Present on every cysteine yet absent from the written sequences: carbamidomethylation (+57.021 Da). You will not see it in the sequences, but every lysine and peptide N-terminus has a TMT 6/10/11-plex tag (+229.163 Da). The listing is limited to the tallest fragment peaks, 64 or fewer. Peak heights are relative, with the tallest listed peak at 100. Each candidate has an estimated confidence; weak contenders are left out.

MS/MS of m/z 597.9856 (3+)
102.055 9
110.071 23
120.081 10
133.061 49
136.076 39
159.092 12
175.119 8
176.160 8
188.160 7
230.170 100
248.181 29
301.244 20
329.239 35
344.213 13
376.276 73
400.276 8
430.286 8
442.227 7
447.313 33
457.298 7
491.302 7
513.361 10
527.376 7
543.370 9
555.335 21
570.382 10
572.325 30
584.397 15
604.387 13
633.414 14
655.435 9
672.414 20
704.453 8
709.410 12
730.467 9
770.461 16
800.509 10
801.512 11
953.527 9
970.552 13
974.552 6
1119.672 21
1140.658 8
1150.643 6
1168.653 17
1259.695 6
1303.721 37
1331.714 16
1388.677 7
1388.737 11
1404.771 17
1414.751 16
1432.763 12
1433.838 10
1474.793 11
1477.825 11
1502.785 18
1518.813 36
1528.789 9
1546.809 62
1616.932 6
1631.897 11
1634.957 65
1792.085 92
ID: NLDIERPTYTNLN
Match confidence: 0.99
Formula: C75[13C]4H127N20[15N]O26; Bond coverage: 9 of 12; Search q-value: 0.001; Precursor neutral mass: 1790.935 Da; Termini: one end was not made by the enzyme
Ions assigned:
  133.061 y1+ +N
  344.213 b1+ +N
  457.298 b2+ +L
  572.325 b3+ +D
  970.552 b6+ +IER
  1168.653 b8+ +PT
  1331.714 b9+ +Y
  1432.763 b10+ +T
  1546.809 b11+ +N
  953.527 b6-NH3+
  1150.643 b8-H2O+
  1414.751 b10-H2O+
  1528.789 b11-H2O+
  1140.658 a8+
  1303.721 a9+
  1404.771 a10+
  1518.813 a11+
  102.055 immonium E
  136.076 immonium Y
  230.170 cleaved tag

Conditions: The material is from Homo sapiens. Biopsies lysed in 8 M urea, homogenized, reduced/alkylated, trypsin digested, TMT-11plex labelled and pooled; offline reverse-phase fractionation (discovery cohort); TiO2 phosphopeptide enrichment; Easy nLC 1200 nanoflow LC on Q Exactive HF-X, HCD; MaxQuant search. Sample conditions: material: esophageal biopsy; multiplexed: Barrett's esophagus, paired adjacent normal and non-Barrett's control biopsies. The enzyme used for digestion was trypsin. Spectrometer: Q Exactive HF-X. Where isotope peaks gave a fragment's charge, it was converted to its singly charged m/z.